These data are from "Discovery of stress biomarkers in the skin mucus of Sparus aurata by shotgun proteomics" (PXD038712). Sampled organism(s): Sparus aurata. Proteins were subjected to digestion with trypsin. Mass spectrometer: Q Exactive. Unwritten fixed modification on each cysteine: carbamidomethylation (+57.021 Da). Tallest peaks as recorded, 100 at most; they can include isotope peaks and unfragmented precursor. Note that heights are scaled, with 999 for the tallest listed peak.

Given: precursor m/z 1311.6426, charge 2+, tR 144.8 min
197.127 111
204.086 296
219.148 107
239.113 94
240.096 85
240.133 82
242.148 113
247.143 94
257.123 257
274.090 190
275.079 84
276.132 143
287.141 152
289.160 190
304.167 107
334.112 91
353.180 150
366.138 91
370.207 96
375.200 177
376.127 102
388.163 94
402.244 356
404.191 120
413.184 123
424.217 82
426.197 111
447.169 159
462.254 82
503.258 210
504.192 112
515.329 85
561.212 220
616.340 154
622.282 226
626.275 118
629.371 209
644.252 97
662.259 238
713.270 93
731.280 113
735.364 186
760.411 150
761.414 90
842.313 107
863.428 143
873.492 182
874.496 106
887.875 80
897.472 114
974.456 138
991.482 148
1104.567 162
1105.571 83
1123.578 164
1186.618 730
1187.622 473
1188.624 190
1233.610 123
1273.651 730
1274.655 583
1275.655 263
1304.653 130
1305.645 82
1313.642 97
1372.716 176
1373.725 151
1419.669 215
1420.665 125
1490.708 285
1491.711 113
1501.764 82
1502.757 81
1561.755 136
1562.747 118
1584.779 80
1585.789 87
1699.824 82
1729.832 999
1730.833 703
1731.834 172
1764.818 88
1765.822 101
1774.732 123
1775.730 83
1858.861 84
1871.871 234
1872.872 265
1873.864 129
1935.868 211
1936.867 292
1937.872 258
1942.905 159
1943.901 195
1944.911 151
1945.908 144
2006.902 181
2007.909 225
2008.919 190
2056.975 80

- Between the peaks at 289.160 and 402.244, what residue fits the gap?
  The separation is 113.084, consistent with leucine or isoleucine (L/I) at residue mass 113.084.

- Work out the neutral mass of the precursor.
  The calculation (m/z − 1.00728) × 2 returns 2621.271 Da.

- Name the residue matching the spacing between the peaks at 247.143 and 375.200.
  It works out to 128.057, which fits glutamine (Q) (residue mass 128.059).

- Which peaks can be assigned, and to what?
  y2 = 289.160; y3 = 402.244; y4 = 515.329; y5 = 629.371; y6 = 760.411; y7 = 873.492; y10 = 1186.618; y11 = 1273.651; y12 = 1372.716; y13 = 1501.764; y17 = 1935.868; y18 = 2006.902; b2 = 247.143; b3 = 375.200; b4 = 503.258; b5 = 616.340; b9 = 974.456; y15-64 = 1699.824; y17-64 = 1871.871; y18-64 = 1942.905; a2 = 219.148; int LAG = 242.148; int QQL = 370.207; int FQQ = 404.191; y6 13C = 761.414; y7 13C = 874.496; y10 13C = 1187.622; y10 13C2 = 1188.624; y11 13C = 1274.655; y11 13C2 = 1275.655; y12 13C = 1373.725; y13 13C = 1502.757; y17-64 13C = 1872.872; y17-64 13C2 = 1873.864; y17 13C = 1936.867; y17 13C2 = 1937.872; y18-64 13C = 1943.901; y18-64 13C2 = 1944.911; y18-64 13C3 = 1945.908; y18 13C = 2007.909; y18 13C2 = 2008.919

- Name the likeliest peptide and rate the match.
  1. VFQQLAGDDM(ox)EVSPSELMNILNR | strong, 90%

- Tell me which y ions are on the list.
  y2, y3, y4, y5, y6, y7, y10, y11, y12, y13, y17 and y18.

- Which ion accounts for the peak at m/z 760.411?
  The signal at m/z 760.411 is annotated y6: the last 6 residues (MNILNR), charge 1+.